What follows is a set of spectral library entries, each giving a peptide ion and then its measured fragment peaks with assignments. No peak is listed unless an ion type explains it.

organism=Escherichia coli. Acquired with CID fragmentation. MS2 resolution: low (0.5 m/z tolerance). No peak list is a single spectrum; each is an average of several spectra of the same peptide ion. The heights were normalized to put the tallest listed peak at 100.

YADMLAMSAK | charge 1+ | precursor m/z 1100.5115
- 418.20:11 y4-H2O
- 436.30:38 y4
- 490.20:24 y5-NH3
- 507.30:46 y5
- 594.30:13 b5
- 620.30:48 y6
- 647.20:15 b6-H2O
- 665.30:37 b6
- 751.40:100 y7
- 752.30:24 y7 M+1
- 778.40:15 b7-H2O
- 796.30:27 b7
- 865.30:21 b8-H2O
- 866.40:30 y8
- 883.30:16 b8
- 936.30:23 b9-H2O
- 954.30:17 b9
- 1082.40:94 parent-H2O
Estimated probability: 0.99

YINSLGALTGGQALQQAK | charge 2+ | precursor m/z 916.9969
- 346.00:14 y3
- 474.40:22 y4
- 587.30:27 y5
- 658.30:31 y6
- 702.30:28 b7-NH3
- 719.20:13 b7
- 770.10:13 y16-H2O++
- 786.60:17 y7
- 815.20:37 b8-NH3
- 832.20:26 b8
- 833.20:14 b8 M+1
- 843.30:51 y8
- 844.20:23 y8 M+1
- 900.40:70 y9
- 973.60:14 b10-NH3
- 1001.30:97 y10
- 1002.30:78 y10 M+1
- 1029.60:12 b11-H2O
- 1114.50:62 y11
- 1115.40:33 y11 M+1
- 1175.60:18 b12
- 1185.60:19 y12
- 1225.50:12 y13-NH3
- 1242.40:100 y13
- 1243.60:68 y13 M+1
- 1359.40:27 b14
- 1360.60:15 b14 M+1
- 1487.80:14 b15
- 1686.70:11 b17
Estimated probability: 0.99